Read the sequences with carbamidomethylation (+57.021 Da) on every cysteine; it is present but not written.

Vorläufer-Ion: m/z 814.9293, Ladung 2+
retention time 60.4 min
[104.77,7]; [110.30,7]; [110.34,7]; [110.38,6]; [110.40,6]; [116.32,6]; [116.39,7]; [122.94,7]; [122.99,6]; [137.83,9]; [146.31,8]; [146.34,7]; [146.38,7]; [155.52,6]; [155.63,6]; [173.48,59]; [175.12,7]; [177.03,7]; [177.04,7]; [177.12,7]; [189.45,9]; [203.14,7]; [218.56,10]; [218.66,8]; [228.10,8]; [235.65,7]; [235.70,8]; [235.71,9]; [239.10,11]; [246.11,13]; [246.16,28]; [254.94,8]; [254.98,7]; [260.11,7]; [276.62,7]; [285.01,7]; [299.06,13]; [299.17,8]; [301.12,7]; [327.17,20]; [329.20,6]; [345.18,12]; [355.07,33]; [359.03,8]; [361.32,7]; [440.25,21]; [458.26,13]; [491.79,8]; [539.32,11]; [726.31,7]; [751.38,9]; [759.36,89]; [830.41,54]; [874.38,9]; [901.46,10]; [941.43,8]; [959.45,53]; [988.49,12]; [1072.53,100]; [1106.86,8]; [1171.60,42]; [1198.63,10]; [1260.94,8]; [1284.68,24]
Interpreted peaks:
y1: 175.12
b3-H2O: 228.10
b3: 246.11
y2: 246.16
b4-H2O: 327.17
b4: 345.18
b5-H2O: 440.25
b5: 458.26
b6-H2O: 539.32
y7: 759.36
y8: 830.41
y9-H2O: 941.43
y9: 959.45
y10: 1072.53
y11: 1171.60
y12: 1284.68
Candidate peptides:
1. SGTVLVLEAPSVDDAR 99%
Modifications: none
Formula: C69H117N19O26
Calculated monoisotopic mass: 1627.8417 Da
Backbone bonds with an ion: 9 of 15
Protein match: Superoxide dismutase (DVU_2420, Q729D1)
Residues: 48-63
Organism: Nitratidesulfovibrio vulgaris
Observed mass: 1627.844 Da
Order taken from the database: S1-T3, P10-D14

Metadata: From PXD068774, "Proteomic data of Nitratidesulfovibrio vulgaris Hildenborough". The origin of the sample is Nitratidesulfovibrio vulgaris str. Hildenborough. Sample details: strain: Hildenborough DSM 644; material: whole cell pellet; treatment: no sulfamethoxazole; dose: 0 µM; medium: hydrogen, acetate, sulfate; time: day 31, late stationary phase; extract: tryptic digest of crude extract. Digestion was done with trypsin. Recorded with HCD fragmentation (instrument: Orbitrap Fusion).